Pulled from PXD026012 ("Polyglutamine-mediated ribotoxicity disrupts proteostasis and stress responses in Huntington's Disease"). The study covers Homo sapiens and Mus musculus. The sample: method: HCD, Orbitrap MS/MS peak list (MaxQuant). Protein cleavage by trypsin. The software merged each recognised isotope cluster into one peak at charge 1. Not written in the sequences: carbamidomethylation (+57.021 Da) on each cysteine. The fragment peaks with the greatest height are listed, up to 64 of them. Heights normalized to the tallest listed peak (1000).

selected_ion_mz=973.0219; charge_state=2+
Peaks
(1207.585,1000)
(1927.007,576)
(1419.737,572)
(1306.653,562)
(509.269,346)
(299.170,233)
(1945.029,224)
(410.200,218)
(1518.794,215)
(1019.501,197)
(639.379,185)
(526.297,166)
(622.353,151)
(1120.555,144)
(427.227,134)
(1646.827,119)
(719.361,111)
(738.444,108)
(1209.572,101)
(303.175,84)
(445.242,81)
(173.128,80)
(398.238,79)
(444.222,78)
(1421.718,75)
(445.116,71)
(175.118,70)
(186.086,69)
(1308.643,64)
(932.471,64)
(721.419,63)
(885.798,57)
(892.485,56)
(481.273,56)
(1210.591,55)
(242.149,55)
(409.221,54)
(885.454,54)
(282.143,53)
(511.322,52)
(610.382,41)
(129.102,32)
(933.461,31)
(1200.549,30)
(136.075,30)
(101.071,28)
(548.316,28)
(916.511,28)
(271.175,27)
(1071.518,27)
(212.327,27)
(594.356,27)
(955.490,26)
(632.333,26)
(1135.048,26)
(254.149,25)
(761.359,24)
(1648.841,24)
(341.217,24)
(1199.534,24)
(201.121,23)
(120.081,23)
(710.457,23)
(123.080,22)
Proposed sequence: QGIQVLVSTSNVSSLEGAR (confident, 99%)
Modifications: none | Elemental formula: C81H141N25O30 | Monoisotopic mass: 1944.0276 Da | Matched intensity: 73% | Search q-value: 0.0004 | From protein: Fatty acid synthase (Fasn, P19096) | Position in protein: 1928-1946 | Measured neutral mass: 1944.029 Da | Order taken from the database: Q1-G2, N11-V12, S14-E16, G17-A18
Annotated peaks:
y12	1207.59
y14	1419.74
y13	1306.65
b5-NH3	509.27
b3	299.17
parent	1945.03
b4-NH3	410.20
y15	1518.79
y10	1019.50
b6	639.38
b5	526.30
b6-NH3	622.35
y11	1120.56
b4	427.23
y7	719.36
b7	738.44
y3	303.18
SL-CO internal	173.13
GIQV internal	398.24
y1	175.12
b2	186.09
y9	932.47
b7-NH3	721.42
IQ internal	242.15
b4-H2O	409.22
b3-NH3	282.14
a1	101.07
a3	271.18
y6	632.33
IQV internal	341.22
SL internal	201.12
a7	710.46